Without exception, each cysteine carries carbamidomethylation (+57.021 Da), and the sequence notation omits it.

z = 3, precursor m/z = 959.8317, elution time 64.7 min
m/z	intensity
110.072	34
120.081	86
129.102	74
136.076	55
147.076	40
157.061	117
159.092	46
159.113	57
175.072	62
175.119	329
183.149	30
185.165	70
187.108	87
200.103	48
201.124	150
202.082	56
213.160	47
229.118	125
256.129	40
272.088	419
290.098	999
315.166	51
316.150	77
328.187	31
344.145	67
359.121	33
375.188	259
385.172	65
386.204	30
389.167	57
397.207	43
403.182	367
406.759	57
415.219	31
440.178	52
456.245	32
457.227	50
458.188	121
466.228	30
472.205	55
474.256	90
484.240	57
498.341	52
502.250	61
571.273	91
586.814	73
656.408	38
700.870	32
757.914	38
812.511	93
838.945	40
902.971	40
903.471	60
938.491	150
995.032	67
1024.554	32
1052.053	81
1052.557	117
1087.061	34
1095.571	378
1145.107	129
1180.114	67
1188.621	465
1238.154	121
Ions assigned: 175.119 [y1], 498.341 [y4], 656.408 [y6], 812.511 [y7], 406.759 [y7++], 586.814 [y11++], 700.870 [y13++], 838.945 [y15++], 902.971 [y16++], 938.491 [y17++], 995.032 [y18++], 1052.053 [y19++], 1095.571 [y20++], 1145.107 [y21++], 1188.621 [y22++], 1238.154 [y23++], 175.072 [b2], 290.098 [b3], 403.182 [b4], 502.250 [b5], 1024.554 [y10-NH3], 1087.061 [y20-NH3++], 1180.114 [y22-NH3++], 157.061 [b2-H2O], 272.088 [b3-H2O], 385.172 [b4-H2O], 484.240 [b5-H2O], 571.273 [b6-H2O], 147.076 [a2], 375.188 [a4], 474.256 [a5], 159.113 [internal VS-CO], 185.165 [internal LV-CO], 187.108 [internal VS], 200.103 [internal AQ], 201.124 [internal DL-CO], 202.082 [internal SN], 213.160 [internal LV], 229.118 [internal DL], 256.129 [internal ASP], 315.166 [internal SNL], 316.150 [internal SDL], 328.187 [internal DLV], 386.204 [internal SNLA], 415.219 [internal SDLV], 136.076 [imm(Y)], 903.471 [y16++ isotope], 1052.557 [y19++ isotope]
Shortlist:
- SSDLVSVSNLAQYLVEMGGDRASPLIR, probability 99%
Mods: none
Error: +1.1 ppm
Share of listed intensity explained: 88%
Cleavages seen: 17 of 26
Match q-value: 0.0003
Observed mass: 2876.473 Da
Order not shown by the fragments: Y13-L14, V15-E16, M17-D20, A22-S23, P24-I26

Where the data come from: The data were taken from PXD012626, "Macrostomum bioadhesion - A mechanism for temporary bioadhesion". The sample was obtained from Macrostomum lignano. Recorded for this sample: strain: DV1. Proteins were subjected to digestion with trypsin. These are HCD spectra acquired on Q Exactive.